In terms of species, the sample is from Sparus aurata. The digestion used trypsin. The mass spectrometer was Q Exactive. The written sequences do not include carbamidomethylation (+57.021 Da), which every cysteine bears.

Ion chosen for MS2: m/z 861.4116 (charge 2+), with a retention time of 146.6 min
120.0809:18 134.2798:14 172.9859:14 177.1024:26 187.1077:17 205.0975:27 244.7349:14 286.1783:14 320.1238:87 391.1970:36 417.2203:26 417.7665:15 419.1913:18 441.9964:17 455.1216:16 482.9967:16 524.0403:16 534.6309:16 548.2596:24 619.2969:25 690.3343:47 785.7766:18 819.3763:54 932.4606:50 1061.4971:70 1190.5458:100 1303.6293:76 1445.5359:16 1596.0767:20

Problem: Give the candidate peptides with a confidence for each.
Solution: GFDVLEEIEAAMNQR - 99%

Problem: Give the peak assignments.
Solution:
| m/z | ion |
|---|---|
| 120.0809 | Imm-F |
| 177.1024 | a(2)+ |
| 205.0975 | b(2)+ |
| 320.1238 | b(3)+ |
| 391.1970 | a(4)+ |
| 417.2203 | y(3)+ |
| 419.1913 | b(4)+ |
| 548.2596 | y(4)+ |
| 619.2969 | y(5)+ |
| 690.3343 | y(6)+ |
| 819.3763 | y(7)+ |
| 932.4606 | y(8)+ |
| 1061.4971 | y(9)+ |
| 1190.5458 | y(10)+ |
| 1303.6293 | y(11)+ |